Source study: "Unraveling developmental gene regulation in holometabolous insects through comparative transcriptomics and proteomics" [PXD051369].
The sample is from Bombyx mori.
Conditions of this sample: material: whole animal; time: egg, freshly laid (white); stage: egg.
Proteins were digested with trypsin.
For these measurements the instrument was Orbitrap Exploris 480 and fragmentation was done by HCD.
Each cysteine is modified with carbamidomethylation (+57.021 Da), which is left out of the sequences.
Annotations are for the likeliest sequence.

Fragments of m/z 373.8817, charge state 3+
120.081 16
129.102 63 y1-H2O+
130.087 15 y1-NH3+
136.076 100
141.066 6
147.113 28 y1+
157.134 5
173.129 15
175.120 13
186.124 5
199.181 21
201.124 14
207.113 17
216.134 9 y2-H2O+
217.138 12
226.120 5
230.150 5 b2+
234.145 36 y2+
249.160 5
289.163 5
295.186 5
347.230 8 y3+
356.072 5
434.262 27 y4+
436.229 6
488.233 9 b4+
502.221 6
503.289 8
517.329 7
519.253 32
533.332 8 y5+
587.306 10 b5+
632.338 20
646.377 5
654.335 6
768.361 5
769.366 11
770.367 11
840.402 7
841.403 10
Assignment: TKEEVVSLSK (confident, 99%)
PTMs: none
Formula: C48H86N12O18
Precursor error: +4.4 ppm
Bond coverage: 7 of 9
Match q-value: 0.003
Order not shown by the fragments: T1-K2